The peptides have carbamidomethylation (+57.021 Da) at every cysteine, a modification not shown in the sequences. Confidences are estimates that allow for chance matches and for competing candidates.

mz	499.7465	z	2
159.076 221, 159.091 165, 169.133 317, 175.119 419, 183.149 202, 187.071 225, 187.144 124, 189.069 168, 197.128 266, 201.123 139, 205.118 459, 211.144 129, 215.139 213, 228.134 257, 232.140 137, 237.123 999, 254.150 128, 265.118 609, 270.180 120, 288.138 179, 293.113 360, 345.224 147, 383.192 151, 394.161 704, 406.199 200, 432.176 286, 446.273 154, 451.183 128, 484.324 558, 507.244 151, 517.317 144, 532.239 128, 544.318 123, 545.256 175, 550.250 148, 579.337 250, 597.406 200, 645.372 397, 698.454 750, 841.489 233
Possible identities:
1. TYEIVGMVS - very strong, 99%
PTMs: none
Formula: C44H71N9O15S
Error: -0.6 ppm
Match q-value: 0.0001
Source protein: Tryptophan--tRNA ligase (trpS, Q5LWF0)
Position in protein: 330-338
Taxon: Ruegeria pomeroyi
Order not shown by the fragments: T1-Y2, V5-M7, V8-S9
Matched peaks:
205.12	y2
237.12	a2
265.12	b2
270.18	internal-IVG
288.14	internal-VGM
394.16	b3
406.20	internal-YEI
507.24	b4

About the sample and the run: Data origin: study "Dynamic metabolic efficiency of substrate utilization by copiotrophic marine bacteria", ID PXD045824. The study covers Alteromonas macleodii and Ruegeria pomeroyi DSS-3. Sample details: strain: DSS-3; material: cells; medium: glucose + acetate. Protease for the digest: trypsin. Note that the instrument was Orbitrap Fusion.